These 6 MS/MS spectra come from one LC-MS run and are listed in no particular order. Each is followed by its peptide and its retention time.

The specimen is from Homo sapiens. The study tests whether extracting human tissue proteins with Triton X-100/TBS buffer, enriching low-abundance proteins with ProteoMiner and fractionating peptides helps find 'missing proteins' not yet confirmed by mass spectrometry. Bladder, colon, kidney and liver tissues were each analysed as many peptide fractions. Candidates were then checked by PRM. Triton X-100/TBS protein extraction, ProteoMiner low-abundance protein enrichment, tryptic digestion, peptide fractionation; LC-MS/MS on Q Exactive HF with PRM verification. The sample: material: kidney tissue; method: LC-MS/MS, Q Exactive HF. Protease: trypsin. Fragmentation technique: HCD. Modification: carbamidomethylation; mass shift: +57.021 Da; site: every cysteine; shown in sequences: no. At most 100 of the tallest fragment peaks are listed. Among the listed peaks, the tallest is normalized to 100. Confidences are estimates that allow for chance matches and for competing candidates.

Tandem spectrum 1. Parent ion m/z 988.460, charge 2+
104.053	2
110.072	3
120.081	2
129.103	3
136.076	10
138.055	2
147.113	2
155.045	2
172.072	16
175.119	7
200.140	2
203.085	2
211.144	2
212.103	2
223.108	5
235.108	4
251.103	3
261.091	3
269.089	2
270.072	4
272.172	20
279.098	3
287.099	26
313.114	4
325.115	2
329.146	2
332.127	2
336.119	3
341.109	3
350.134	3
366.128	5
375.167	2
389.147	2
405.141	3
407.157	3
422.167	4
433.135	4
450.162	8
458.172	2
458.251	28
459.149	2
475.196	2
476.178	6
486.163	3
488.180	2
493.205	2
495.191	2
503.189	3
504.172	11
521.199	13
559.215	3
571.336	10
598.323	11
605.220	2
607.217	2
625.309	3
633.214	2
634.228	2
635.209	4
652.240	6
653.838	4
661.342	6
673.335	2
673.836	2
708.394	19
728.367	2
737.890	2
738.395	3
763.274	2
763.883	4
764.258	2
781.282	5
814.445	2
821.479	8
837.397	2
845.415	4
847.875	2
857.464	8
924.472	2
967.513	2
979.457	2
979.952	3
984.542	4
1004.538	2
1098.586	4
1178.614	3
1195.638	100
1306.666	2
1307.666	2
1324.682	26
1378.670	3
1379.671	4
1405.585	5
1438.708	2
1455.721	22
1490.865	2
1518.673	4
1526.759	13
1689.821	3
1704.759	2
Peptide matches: {"NGDYAMEPNYLHIWPR": "99%"}
Fragment annotation:
175.119 y(1)
272.172 y(2)
458.251 y(3)
571.336 y(4)
708.394 y(5)
821.479 y(6)
984.542 y(7)
1098.586 y(8)
1195.638 y(9)
598.323 y(9)^2
1324.682 y(10)
1455.721 y(11)
728.367 y(11)^2
1526.759 y(12)
763.883 y(12)^2
1689.821 y(13)
845.415 y(13)^2
172.072 b(2)
287.099 b(3)
450.162 b(4)
521.199 b(5)
652.240 b(6)
781.282 b(7)
1405.585 b(12)
1518.673 b(13)
1704.759 b(14)
967.513 y(7)-NH3
1178.614 y(9)-NH3
1306.666 y(10)-H2O
1307.666 y(10)-NH3
653.838 y(10)-H2O^2
1438.708 y(11)-NH3
155.045 b(2)-NH3
269.089 b(3)-H2O
270.072 b(3)-NH3
433.135 b(4)-NH3
503.189 b(5)-H2O
504.172 b(5)-NH3
634.228 b(6)-H2O
635.209 b(6)-NH3
763.274 b(7)-H2O
764.258 b(7)-NH3
422.167 a(4)
493.205 a(5)
979.457 parent-H2O^2
979.952 parent-NH3^2
203.085 internal AM
212.103 internal PN
235.108 internal YA
251.103 internal DY-CO
261.091 internal ME
279.098 internal DY
332.127 internal AME
336.119 internal GDY
350.134 internal DYA
375.167 internal PNY
407.157 internal GDYA
495.191 internal YAME
625.309 internal PNYLH
738.395 internal PNYLHI
104.053 immonium M
110.072 immonium H
136.076 immonium Y
Eluted at 73.3 min

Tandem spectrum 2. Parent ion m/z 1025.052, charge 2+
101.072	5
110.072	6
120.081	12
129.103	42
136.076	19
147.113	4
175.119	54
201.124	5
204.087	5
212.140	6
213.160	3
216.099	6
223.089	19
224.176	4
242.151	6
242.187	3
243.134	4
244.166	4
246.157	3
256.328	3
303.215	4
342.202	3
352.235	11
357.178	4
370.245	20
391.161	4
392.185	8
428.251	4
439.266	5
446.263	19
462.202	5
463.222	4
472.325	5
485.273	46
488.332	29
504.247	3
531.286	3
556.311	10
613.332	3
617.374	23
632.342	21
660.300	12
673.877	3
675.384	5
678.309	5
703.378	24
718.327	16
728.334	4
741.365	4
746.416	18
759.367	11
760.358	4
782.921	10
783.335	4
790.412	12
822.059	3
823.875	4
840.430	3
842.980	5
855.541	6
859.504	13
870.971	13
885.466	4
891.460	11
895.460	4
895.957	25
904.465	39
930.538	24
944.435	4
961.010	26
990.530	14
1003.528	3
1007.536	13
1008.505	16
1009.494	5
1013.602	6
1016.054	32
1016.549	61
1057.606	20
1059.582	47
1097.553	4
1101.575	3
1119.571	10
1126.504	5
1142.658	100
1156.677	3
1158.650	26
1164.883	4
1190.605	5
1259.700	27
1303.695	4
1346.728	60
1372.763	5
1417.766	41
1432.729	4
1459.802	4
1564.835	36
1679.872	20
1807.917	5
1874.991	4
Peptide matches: {"KLQDFASTVEALEEGKKR": "99%"}
Fragment annotation:
175.119 y(1)
303.215 y(2)
488.332 y(4)
617.374 y(5)
746.416 y(6)
859.504 y(7)
930.538 y(8)
1059.582 y(9)
1158.650 y(10)
1259.700 y(11)
1346.728 y(12)
1417.766 y(13)
1564.835 y(14)
782.921 y(14)^2
1679.872 y(15)
840.430 y(15)^2
1807.917 y(16)
904.465 y(16)^2
961.010 y(17)^2
242.187 b(2)
370.245 b(3)
485.273 b(4)
632.342 b(5)
703.378 b(6)
790.412 b(7)
891.460 b(8)
990.530 b(9)
1119.571 b(10)
1190.605 b(11)
1303.695 b(12)
1432.729 b(13)
1874.991 b(17)
895.460 y(16)-H2O^2
895.957 y(16)-NH3^2
224.176 b(2)-H2O
352.235 b(3)-H2O
675.384 a(6)
1016.054 parent-H2O^2
1016.549 parent-NH3^2
201.124 internal TV
242.151 internal LQ
243.134 internal LE
357.178 internal LQD
391.161 internal QDF
462.202 internal QDFA
504.247 internal LQDF
101.072 immonium Q
120.081 immonium F
Eluted at 64.9 min

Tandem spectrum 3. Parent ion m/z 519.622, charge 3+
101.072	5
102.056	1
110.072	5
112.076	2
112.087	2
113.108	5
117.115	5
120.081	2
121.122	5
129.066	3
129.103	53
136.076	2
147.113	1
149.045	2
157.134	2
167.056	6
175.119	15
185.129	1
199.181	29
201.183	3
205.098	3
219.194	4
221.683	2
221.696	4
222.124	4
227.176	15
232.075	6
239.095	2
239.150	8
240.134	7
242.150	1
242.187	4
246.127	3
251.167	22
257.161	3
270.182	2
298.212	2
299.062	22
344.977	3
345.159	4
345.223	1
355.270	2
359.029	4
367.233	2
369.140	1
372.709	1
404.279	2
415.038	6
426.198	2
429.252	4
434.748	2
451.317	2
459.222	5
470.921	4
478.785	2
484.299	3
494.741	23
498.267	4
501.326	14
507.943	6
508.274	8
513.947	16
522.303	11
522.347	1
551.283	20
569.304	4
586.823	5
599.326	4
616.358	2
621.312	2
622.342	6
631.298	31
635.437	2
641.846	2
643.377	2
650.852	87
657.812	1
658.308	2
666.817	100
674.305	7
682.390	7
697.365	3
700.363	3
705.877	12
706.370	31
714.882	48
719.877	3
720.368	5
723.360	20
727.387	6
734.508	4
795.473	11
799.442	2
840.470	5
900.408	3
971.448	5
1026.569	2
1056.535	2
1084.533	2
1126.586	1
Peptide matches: {"KQGAESVLQN(deam)GLRR": "99%"}
Fragment annotation:
175.119 y(1)
501.326 y(4)
251.167 y(4)^2
616.358 y(5)
372.709 y(6)^2
429.252 y(7)^2
478.785 y(8)^2
522.303 y(9)^2
586.823 y(10)^2
622.342 y(11)^2
650.852 y(12)^2
714.882 y(13)^2
257.161 b(2)
700.363 b(7)
1056.535 b(10)
484.299 y(4)-NH3
599.326 y(5)-NH3
727.387 y(6)-NH3
840.470 y(7)-NH3
1026.569 y(9)-NH3
641.846 y(12)-H2O^2
705.877 y(13)-H2O^2
706.370 y(13)-NH3^2
239.150 b(2)-H2O
240.134 b(2)-NH3
513.947 parent-NH3^3
101.072 immonium Q
102.056 immonium E
112.087 immonium R-NH3
Eluted at 37.9 min

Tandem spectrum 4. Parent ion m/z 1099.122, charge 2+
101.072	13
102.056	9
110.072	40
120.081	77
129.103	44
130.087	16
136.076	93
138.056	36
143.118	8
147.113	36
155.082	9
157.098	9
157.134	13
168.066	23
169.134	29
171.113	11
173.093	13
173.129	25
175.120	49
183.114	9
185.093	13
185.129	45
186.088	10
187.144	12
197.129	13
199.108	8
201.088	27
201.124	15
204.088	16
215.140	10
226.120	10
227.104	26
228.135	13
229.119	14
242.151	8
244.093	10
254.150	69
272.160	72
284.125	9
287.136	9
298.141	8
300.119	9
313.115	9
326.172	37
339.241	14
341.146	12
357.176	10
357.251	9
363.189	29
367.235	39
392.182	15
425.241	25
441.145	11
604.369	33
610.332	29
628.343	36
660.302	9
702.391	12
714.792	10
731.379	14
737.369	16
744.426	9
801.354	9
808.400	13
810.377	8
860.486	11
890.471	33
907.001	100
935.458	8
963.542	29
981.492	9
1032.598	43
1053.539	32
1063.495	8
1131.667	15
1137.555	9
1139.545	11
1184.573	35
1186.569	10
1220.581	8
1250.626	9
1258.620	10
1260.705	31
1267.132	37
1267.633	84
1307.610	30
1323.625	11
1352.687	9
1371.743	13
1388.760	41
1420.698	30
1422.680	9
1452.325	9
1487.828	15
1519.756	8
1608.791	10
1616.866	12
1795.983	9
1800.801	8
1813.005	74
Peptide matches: {"IASLPVEVQEVSLLDKITDK": "99%"}
Fragment annotation:
147.113 y(1)
363.189 y(3)
604.369 y(5)
1032.598 y(9)
1131.667 y(10)
1260.705 y(11)
1388.760 y(12)
1487.828 y(13)
744.426 y(13)^2
1616.866 y(14)
1813.005 y(16)
907.001 y(16)^2
963.542 y(17)^2
185.129 b(2)
272.160 b(3)
129.103 y(1)-H2O
130.087 y(1)-NH3
1371.743 y(12)-NH3
1795.983 y(16)-NH3
254.150 b(3)-H2O
367.235 b(4)-H2O
157.134 a(2)
326.172 internal PVE
357.176 internal EVQ
425.241 internal PVEV
101.072 immonium Q
102.056 immonium E
Eluted at 92.9 min

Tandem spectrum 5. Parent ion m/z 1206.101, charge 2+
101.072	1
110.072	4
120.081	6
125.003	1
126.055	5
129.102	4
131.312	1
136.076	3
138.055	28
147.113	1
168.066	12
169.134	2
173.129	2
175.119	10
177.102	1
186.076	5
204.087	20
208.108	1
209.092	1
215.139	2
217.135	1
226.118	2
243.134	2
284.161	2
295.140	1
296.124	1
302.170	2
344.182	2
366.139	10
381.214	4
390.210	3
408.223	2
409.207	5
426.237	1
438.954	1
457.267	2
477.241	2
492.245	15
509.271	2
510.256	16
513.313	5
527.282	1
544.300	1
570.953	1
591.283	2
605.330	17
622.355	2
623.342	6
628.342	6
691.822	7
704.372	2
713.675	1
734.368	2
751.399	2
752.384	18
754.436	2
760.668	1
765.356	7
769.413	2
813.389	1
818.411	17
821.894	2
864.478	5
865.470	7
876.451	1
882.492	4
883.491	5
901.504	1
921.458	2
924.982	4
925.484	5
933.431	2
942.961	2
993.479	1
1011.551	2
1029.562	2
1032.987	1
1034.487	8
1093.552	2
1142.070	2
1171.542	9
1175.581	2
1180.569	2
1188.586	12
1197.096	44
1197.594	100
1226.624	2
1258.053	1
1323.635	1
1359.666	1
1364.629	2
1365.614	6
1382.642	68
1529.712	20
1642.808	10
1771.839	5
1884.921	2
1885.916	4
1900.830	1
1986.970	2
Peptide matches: {"QPSLTLELFPNHTDNLNSSQR": "99%"}
Fragment annotation:
175.119 y(1)
390.210 y(3)
477.241 y(4)
591.283 y(5)
704.372 y(6)
818.411 y(7)
933.431 y(8)
1034.487 y(9)
1171.542 y(10)
1382.642 y(12)
691.822 y(12)^2
1529.712 y(13)
765.356 y(13)^2
1642.808 y(14)
821.894 y(14)^2
1771.839 y(15)
1884.921 y(16)
942.961 y(16)^2
993.479 y(17)^2
1093.552 y(19)^2
1142.070 y(20)^2
226.118 b(2)
426.237 b(4)
527.282 b(5)
769.413 b(7)
882.492 b(8)
1029.562 b(9)
1364.629 y(12)-H2O
1365.614 y(12)-NH3
813.389 y(14)-NH3^2
208.108 b(2)-H2O
209.092 b(2)-NH3
295.140 b(3)-H2O
296.124 b(3)-NH3
408.223 b(4)-H2O
409.207 b(4)-NH3
509.271 b(5)-H2O
510.256 b(5)-NH3
622.355 b(6)-H2O
623.342 b(6)-NH3
751.399 b(7)-H2O
752.384 b(7)-NH3
864.478 b(8)-H2O
865.470 b(8)-NH3
1011.551 b(9)-H2O
101.072 a(1)
1197.096 parent-H2O^2
1197.594 parent-NH3^2
215.139 internal LT
243.134 internal LE
284.161 internal SLT-H2O
302.170 internal SLT
344.182 internal TLE
457.267 internal LTLE
110.072 immonium H
120.081 immonium F
1885.916 y(16) iso1
Eluted at 71.1 min

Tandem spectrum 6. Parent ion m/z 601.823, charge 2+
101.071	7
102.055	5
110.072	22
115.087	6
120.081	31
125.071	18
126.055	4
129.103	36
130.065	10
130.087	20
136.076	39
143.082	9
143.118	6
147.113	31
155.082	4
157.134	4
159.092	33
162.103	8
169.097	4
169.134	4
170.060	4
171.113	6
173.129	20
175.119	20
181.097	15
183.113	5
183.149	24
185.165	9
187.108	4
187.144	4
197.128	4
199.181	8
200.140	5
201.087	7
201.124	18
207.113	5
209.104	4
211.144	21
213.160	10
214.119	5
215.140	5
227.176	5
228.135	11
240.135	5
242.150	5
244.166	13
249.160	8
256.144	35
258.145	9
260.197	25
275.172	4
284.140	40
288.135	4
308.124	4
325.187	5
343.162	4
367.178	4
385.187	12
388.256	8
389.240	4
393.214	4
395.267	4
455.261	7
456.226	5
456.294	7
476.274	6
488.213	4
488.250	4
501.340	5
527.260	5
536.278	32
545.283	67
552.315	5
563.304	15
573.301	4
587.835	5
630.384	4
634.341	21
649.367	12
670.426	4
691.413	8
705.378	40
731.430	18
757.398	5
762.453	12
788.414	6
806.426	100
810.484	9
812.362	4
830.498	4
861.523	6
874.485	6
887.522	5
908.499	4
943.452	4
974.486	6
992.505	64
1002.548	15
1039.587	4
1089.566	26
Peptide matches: {"IPWTAASSQ(deam)LK": "99%"}
Fragment annotation:
147.113 y(1)
260.197 y(2)
389.240 y(3)
476.274 y(4)
563.304 y(5)
634.341 y(6)
705.378 y(7)
806.426 y(8)
992.505 y(9)
1089.566 y(10)
545.283 y(10)^2
211.144 b(2)
943.452 b(9)
129.103 y(1)-H2O
130.087 y(1)-NH3
788.414 y(8)-H2O
974.486 y(9)-H2O
536.278 y(10)-H2O^2
183.149 a(2)
115.087 internal AA-CO
143.082 internal AA
256.144 internal PW-CO
284.140 internal PW
288.135 internal WT
367.178 internal PWT-H2O
385.187 internal PWT
456.226 internal PWTA
527.260 internal PWTAA
159.092 immonium W
Eluted at 52.7 min